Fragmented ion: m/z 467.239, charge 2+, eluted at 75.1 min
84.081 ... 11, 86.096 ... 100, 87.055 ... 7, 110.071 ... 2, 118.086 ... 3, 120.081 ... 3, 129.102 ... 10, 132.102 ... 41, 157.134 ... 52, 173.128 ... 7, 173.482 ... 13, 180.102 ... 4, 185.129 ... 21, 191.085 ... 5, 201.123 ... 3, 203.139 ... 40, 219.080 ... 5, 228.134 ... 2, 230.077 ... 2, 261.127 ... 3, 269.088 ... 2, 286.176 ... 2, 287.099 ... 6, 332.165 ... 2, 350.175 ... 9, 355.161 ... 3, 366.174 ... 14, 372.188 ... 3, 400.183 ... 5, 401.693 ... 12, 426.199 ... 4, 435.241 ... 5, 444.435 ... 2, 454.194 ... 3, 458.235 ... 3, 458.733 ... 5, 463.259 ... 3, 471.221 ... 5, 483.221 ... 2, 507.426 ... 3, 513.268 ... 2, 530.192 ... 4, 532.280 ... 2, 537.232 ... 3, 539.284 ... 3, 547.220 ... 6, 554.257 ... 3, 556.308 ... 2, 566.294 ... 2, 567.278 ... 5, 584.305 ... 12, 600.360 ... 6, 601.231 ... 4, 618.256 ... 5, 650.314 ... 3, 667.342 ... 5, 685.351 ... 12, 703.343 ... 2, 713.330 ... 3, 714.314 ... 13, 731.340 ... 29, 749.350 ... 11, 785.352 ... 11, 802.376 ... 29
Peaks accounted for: y1+ +L = 132.102; y2+ +A = 203.139; y3+ +M(+15.99) = 350.175; y4+ +L = 463.259; y7+ +GDN = 749.350; b2+ +AL = 185.129; b5+ +GDN = 471.221; b6+ +L = 584.305; b7+ +M(+15.99) = 731.340; b8+ +A = 802.376; y3-CH4SO+ = 286.176; y3-H2O+ = 332.165; y7-CH4SO+ = 685.351; b5-NH3+ = 454.194; b6-H2O+ = 566.294; b6-NH3+ = 567.278; b7-CH4SO+ = 667.342; b7-H2O+ = 713.330; b7-NH3+ = 714.314; b8-NH3+ = 785.352; a2+ = 157.134; a6+ = 556.308; a7+ = 703.343; parent-CH4SO++ = 435.241; parent-H2O++ = 458.235; int M(+15.99)A-CO = 191.085; int M(+15.99)A = 219.080; int NL = 228.134; int DN = 230.077; int LM(+15.99) = 261.127; int GDN = 287.099; int LGDN = 400.183; L/I immonium = 86.096; N immonium = 87.055
Candidate sequences:
1) ALGDNLM(+15.99)AL | 0.99
Modified residues: oxidation on M7
Explained intensity: 76%
Bond coverage: 5 of 8
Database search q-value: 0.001
Source protein: CCR4-NOT transcription complex subunit 10 (CNOT10, Q9H9A5)
Residues the ladder does not order: A1-L2, G3-N5

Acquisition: The sample was taken from Homo sapiens. HLA-I complexes from SK-N-MC/HLA-A*02:01 cells were immunoprecipitated (bb7.2 then w6/32) and acid-eluted. Peptides were fractionated on monolithic C18 RP-HPLC into pools, then analysed label-free on an Orbitrap Fusion. Recorded for this sample: run type: fraction series; strain: SK-N-MC expressing HLA-A*02:01; material: cells; health: Ewing sarcoma; treatment: interferon gamma; dose: 100 IU/mL; time: 24 h; extract: HLA class I peptides (bb7.2 immunoprecipitation); fraction: 7. Measurement was carried out with no protease digestion. Mass spectrometer Orbitrap Fusion, fragmentation HCD.